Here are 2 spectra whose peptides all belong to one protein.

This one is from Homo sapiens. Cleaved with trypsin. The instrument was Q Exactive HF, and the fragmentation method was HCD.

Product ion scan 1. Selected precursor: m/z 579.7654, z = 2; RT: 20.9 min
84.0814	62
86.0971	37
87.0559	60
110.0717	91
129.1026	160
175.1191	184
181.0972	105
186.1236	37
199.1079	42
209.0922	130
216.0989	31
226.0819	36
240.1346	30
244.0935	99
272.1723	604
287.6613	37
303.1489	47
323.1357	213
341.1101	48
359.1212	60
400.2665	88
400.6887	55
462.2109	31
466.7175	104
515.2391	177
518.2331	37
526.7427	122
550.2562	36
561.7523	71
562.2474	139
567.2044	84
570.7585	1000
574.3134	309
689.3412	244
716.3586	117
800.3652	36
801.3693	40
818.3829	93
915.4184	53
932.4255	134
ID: EPNEDC(+71.04)KPR, probability 90%
Peak identities:
84.08  Imm-K-NH3
87.06  Imm-N
175.12  y1
199.11  a2
209.09  b2-H2O
216.10  int. NE-CO
226.08  int. NE-H2O
244.09  int. NE
272.17  y2
287.66  y4 2+
303.15  int. C(+71.04)K
323.14  b3-H2O
341.11  int. NED-H2O
359.12  int. NED
400.27  y3
400.69  y6-H2O 2+
466.72  y7 2+
515.24  y8 2+
567.20  b5-H2O
570.76  p-H2O 2+
574.31  y4
689.34  y5
800.37  y6-H2O
818.38  y6
932.43  y7

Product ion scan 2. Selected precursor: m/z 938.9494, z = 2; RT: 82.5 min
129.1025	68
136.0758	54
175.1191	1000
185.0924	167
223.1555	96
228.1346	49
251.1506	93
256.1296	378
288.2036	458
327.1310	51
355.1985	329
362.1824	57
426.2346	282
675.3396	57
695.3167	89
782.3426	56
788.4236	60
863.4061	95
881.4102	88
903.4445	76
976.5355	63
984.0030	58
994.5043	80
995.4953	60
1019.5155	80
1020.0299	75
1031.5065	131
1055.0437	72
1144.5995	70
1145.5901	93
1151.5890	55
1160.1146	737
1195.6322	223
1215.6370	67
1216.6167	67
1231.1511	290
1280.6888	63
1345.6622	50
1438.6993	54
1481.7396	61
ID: HIEWESVLTNTAGC(+47.98)LR, probability 85%
Peak identities:
175.12  y1
223.16  a2
251.15  b2
288.20  y2
362.18  b3-H2O
695.32  b5
782.34  b6
863.41  b7-H2O
881.41  b7
994.50  b8
1438.70  b13

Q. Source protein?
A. Catenin delta-1 (CTNND1, O60716).

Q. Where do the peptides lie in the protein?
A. EPNEDCKPR (511-519), HIEWESVLTNTAGCLR (520-535).

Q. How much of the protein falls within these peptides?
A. 3% of the sequence (25 out of 968 residues).